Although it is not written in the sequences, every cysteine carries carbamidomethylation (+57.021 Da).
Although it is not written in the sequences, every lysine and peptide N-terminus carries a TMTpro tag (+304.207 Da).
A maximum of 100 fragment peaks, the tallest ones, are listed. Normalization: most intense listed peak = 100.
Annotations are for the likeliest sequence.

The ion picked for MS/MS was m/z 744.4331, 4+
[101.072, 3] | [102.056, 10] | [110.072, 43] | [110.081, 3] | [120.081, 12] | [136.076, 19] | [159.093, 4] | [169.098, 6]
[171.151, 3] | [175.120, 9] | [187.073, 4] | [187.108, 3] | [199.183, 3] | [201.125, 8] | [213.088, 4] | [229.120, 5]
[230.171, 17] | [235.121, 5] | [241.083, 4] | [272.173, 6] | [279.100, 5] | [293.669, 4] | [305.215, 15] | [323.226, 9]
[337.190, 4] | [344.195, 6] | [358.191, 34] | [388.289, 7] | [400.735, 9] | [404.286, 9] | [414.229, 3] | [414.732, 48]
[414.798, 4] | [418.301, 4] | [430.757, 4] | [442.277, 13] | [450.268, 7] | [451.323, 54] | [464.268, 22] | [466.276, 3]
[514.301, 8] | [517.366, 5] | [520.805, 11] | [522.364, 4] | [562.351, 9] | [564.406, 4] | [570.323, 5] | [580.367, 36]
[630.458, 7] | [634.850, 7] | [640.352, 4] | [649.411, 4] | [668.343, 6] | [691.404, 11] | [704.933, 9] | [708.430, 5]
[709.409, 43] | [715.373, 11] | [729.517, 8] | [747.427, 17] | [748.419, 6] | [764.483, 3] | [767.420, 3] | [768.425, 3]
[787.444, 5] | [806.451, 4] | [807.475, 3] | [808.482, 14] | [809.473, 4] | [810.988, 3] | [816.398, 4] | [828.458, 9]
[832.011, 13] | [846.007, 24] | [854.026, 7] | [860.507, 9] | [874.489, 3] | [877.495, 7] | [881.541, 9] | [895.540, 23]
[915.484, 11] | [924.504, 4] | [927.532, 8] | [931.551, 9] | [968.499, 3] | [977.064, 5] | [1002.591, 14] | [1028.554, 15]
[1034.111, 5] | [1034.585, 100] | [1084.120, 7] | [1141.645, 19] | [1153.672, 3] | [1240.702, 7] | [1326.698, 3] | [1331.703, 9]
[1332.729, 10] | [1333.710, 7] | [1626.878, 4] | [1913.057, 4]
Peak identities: 102.056: imm. E; 110.072: imm. H; 136.076: imm. Y; 187.073: GE internal; 201.125: VE-CO internal; 229.120: VE internal; 279.100: YD internal; 293.669: b3++; 305.215: cleaved tag; 358.191: b4++; 414.732: b5++; 442.277: b1; 451.323: y1; 464.268: b6++; 520.805: b7++; 562.351: y2-H2O; 580.367: y2; 691.404: y3-H2O; 704.933: b10++; 709.409: y3; 715.373: b4; 808.482: y4; 828.458: b5; 846.007: b13++; 895.540: b14++; 927.532: b6; 977.064: b15++; 1034.585: b16++; 1084.120: b17++
Best hit: HSGELVLLVRPNAVYDVVEEK
Conf.: 99%
Also possible: none found
Monoisotopic mass: 2973.6785 Da; Mass error: +8.3 ppm; Bonds covered: 15 of 20; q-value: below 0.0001; Taxon: Mus musculus; Order not fixed by the main ion series: S2-G3, L8-R10, P11-A13

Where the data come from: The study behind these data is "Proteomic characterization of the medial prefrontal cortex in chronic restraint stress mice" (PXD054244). The sample was obtained from Mus musculus. Experimental condition: material: medial prefrontal cortex. Digested with trypsin. Acquired on Orbitrap Fusion Lumos.